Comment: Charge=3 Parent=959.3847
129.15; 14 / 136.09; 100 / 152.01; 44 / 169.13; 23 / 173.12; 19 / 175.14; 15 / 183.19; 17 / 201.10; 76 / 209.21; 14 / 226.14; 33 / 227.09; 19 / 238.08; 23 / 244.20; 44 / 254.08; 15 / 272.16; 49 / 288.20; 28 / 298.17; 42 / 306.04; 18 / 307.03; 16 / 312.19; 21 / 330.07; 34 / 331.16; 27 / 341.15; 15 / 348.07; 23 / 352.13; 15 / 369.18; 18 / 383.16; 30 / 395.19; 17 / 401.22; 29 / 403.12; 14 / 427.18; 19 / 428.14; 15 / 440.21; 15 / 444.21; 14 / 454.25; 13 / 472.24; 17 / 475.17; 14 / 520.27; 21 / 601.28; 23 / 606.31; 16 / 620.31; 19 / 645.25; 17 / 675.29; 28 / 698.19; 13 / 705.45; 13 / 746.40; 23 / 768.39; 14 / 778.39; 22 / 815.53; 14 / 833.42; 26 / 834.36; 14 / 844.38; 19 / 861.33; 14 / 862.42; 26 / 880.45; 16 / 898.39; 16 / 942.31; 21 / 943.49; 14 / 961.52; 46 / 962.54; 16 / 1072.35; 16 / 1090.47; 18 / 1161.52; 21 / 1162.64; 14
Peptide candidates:
* EAAEAEPAEPSS[Phospho]PAAEAEGASAS[Phospho]STSSPK, 50%
* EAAEAEPAEPS[Phospho]SPAAEAEGASAS[Phospho]STSSPK, 10%
* EAAEAEPAEPSS[Phospho]PAAEAEGASASS[Phospho]TSSPK, 10%
* EAAEAEPAEPSS[Phospho]PAAEAEGASASST[Phospho]SSPK, 10%
Positional isomers that this scan does not fully resolve.
Fragment assignments, taking the likeliest candidate: 201.10 b2+; 272.16 b3+; 961.52 y11-H3PO4+; 244.20 y2+; 226.14 y2-H2O+; 383.16 b4-H2O+; 401.22 b4+; 675.29 y7-H3PO4+; 833.42 y9-H3PO4+; 746.40 y8-H3PO4+; 601.28 b6+; 1161.52 y13-H3PO4+; 173.12 a2+; 844.38 y8+; 472.24 b5+; 183.19 b2-H2O+; 898.39 b9+; 962.54 y11-H3PO4+ iso1; 880.45 b9-H2O+; 606.31 y6+; 444.21 a5+; 129.15 y1-H2O+; 834.36 y9-H3PO4+ iso1; 1162.64 y13-H3PO4+ iso1; 454.25 b5-H2O+

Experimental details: Derived from Mus musculus. The data come from Orbitrap Fusion Lumos. Fragment masses are of low resolution, good to about 0.5 m/z.